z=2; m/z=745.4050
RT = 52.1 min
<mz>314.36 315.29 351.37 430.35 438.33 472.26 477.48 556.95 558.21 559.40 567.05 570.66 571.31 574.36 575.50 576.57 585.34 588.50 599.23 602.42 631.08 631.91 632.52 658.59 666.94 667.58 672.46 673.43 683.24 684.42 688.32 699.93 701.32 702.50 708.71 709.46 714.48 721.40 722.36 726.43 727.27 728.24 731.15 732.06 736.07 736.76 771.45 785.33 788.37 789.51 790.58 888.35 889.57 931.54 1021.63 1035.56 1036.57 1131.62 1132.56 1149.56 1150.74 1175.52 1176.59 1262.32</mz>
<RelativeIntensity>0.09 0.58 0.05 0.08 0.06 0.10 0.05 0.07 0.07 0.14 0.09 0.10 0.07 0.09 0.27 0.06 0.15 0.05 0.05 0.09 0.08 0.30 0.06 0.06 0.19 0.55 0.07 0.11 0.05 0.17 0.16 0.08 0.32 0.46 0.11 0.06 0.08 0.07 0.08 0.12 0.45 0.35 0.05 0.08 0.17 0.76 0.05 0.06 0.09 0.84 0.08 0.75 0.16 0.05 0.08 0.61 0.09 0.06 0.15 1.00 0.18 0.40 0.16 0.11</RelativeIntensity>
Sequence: GVAINFVTEEDK(+6.02)R(+6.02), 99%
Modified residues: a heavy SILAC label on K12 and a heavy SILAC label on R13 | Elemental formula: C52[13C]12H104N18O22 | Theoretical neutral mass: 1488.7975 Da | Mass error: -1.4 ppm | Bonds covered: 10 of 12 | Protein's organism: Mus musculus | Precursor neutral mass: 1488.795 Da
Identified fragments:
- 315.29: y(2)
- 430.35: y(3)
- 559.40: y(4)
- 688.32: y(5)
- 789.51: y(6)
- 888.35: y(7)
- 1035.56: y(8)
- 1149.56: y(9)
- 575.50: y(9)(2+)
- 631.91: y(10)(2+)
- 667.58: y(11)(2+)
- 602.42: b(6)
- 701.32: b(7)
- 931.54: b(9)
- 1175.52: b(11)
- 771.45: y(6)-H2O
- 1131.62: y(9)-H2O
- 1132.56: y(9)-NH3
- 438.33: b(5)-NH3
- 585.34: b(6)-NH3
- 683.24: b(7)-H2O
- 684.42: b(7)-NH3
- 785.33: b(8)-NH3
- 736.76: parent-H2O(2+)
- 790.58: y(6) isotope
- 1036.57: y(8) isotope
- 1150.74: y(9) isotope
- 1176.59: b(11) isotope

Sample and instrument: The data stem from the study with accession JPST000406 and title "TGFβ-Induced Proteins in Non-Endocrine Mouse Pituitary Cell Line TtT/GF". Material from Mus musculus was analysed. Experimental condition: strain: TtT/GF; material: cultured cells; silac mix: vehicle (light) and SB431542 TGFβ receptor I inhibitor (heavy); fraction: fraction 5. Peptides were produced with trypsin as the protease. For these measurements the instrument was LTQ Orbitrap. Expect fragment mass errors of up to 0.5 m/z.